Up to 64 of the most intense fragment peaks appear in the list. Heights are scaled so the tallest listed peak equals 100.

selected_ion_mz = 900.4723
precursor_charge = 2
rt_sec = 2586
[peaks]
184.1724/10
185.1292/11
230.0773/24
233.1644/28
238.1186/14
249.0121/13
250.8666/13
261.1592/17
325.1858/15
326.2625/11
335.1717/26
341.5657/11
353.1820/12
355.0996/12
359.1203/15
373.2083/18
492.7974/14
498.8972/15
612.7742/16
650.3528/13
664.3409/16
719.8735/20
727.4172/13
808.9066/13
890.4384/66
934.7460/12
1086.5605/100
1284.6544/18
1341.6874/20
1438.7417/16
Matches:
1. LFTPGPTPVPENVM(+31.99)LR (35%)
2. anything else (65%)
Measured neutral mass: 1798.930 Da
Labelled peaks: 233.1644 = a2, 261.1592 = b2, 353.1820 = TPGP internal, 664.3409 = y5, 719.8735 = y13²⁺, 890.4384 = y7, 1086.5605 = y9, 1284.6544 = y11, 1341.6874 = y12, 1438.7417 = y13

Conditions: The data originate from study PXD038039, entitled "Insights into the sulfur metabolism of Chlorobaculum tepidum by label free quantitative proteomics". The sample comes from Chlorobaculum tepidum TLS. Sample conditions: material: extracellular sulfur globules; time: 20 hours post incubation. The protein sample was treated with trypsin for digestion. Precursor fragmentation: HCD.